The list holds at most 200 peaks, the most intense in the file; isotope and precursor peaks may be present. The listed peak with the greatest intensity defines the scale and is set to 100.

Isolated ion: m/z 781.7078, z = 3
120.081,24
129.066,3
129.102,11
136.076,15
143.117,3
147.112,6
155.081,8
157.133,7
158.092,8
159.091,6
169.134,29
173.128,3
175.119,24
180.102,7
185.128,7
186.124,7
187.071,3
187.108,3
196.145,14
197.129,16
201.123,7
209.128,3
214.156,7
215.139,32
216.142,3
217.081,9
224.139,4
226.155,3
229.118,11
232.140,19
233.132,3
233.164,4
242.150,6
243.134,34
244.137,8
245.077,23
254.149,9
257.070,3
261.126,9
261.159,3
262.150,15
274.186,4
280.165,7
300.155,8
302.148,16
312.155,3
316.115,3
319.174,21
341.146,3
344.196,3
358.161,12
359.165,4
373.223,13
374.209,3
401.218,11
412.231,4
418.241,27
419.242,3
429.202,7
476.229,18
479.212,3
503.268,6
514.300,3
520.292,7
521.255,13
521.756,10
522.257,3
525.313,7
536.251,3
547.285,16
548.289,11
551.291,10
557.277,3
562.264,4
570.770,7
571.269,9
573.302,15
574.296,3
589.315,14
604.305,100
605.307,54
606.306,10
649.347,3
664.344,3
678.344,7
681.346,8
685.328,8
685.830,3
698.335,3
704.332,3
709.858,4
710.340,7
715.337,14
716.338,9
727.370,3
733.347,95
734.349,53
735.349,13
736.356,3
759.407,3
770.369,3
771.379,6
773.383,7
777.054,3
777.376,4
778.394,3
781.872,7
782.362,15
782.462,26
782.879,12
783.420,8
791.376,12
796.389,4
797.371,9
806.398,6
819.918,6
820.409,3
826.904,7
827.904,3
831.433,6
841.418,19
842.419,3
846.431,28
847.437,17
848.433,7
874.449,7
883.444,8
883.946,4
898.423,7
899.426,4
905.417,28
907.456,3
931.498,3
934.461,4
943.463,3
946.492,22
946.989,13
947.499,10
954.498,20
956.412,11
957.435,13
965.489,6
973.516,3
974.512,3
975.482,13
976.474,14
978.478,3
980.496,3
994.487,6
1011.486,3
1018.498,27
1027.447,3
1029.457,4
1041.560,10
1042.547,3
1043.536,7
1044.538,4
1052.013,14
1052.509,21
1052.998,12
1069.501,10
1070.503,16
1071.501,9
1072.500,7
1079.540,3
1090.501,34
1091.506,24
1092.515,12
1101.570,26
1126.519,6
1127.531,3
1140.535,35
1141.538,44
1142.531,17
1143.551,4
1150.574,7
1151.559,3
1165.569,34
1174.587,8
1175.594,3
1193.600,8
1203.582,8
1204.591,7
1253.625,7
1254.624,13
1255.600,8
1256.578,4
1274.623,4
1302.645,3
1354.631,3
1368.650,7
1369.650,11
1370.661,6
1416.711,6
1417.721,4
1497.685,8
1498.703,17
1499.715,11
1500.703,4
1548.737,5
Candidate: IEESLSHC[Carbamidomethyl]LAIDEIEGEVSGR
Certainty: near certain, 99%
Molecular formula: C97H159N27O38S
Monoisotopic mass: 2342.1060 Da
Explained intensity: 43%
Bonds covered: 15 of 20
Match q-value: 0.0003
Residues whose order the peaks leave open: I1-E2, E3-H7
Marked peaks: 604.305 y6, 733.347 y7, 605.307 y6 isotope, 734.349 y7 isotope, 1141.538 b10 isotope, 1140.535 b10, 243.134 b2, 1090.501 y10, 215.139 a2, 846.431 y8, 418.241 y4, 1091.506 y10 isotope, 175.119 y1, 319.174 y3, 232.140 y2, 847.437 y8 isotope, 302.148 y3-NH3, 547.285 y5, 715.337 y7-H2O, 975.482 y9, 735.349 y7 2nd isotope, 358.161 internal IDE, 1092.515 y10 2nd isotope, 548.289 y5 isotope, 956.412 b8, 401.218 y4-NH3, 1369.650 b12 isotope, 1069.501 b9, 606.306 y6 2nd isotope, 716.338 y7-H2O isotope, 571.269 b10^2 isotope, 300.155 internal AID, 1203.582 y11, 158.092 y1-NH3, 244.137 b2 isotope, 1497.685 b13, 1253.625 b11, 1368.650 b12, 570.770 b10^2, 1204.591 y11 isotope, 848.433 y8 2nd isotope, 1370.661 b12 2nd isotope, 359.165 internal IDE isotope, 1274.623 y12, 796.389 b7, 316.115 internal EGE, 419.242 y4 isotope, 216.142 a2 isotope, 736.356 y7 3rd isotope

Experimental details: Peptides were generated by digestion with trypsin. Tandem mass spectra were obtained on Q Exactive Plus by means of HCD fragmentation.